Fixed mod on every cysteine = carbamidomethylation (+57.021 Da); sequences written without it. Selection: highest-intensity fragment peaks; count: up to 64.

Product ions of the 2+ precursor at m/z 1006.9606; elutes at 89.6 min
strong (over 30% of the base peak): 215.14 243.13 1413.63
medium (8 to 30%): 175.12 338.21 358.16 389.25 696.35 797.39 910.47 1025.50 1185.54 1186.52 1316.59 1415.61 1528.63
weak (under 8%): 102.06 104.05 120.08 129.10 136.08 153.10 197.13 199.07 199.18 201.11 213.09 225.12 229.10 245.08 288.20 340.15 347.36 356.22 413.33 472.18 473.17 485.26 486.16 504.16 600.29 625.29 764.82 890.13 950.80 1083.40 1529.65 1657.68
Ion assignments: 175.12 y1 +R; 288.20 y2 +I; 389.25 y3 +T; 696.35 y5 +CF; 797.39 y6 +T; 910.47 y7 +L; 1025.50 y8 +D; 1185.54 y9 +C; 1316.59 y10 +M; 1413.63 y11 +P; 764.82 y12++ +D; 1657.68 y13 +E; 243.13 b2 +EI; 356.22 b3 +L; 485.26 b4 +E; 600.29 b5 +D; 225.12 b2-H2O; 338.21 b3-H2O; 102.06 a1; 215.14 a2; 201.11 int. PM-CO; 213.09 int. DP; 229.10 int. PM; 245.08 int. ED; 340.15 int. LED-H2O; 358.16 int. LED; 473.17 int. EDPM; 504.16 int. DPMC; 104.05 immonium M; 120.08 immonium F
Leading candidate: EILEDPMCDLTCFTIR, probability 0.99
PTMs: only the fixed ones
Elemental formula: C85H137N21O29S3
Theoretical neutral mass: 2011.9053 Da
Backbone bonds with an ion: 13 of 15
Source protein: Uncharacterized protein (CG13520, Q9W206)
Taxon: Drosophila melanogaster
Measured neutral mass: 2011.907 Da
Residues the ladder does not order: E1-I2, C12-F13

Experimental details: Species sampled: Drosophila melanogaster. The sample: strain: w1118; material: sperm from seminal vesicles; time: 7 days old; medium: cornmeal medium. Protein digestion was performed with trypsin. These spectra were measured on Q Exactive.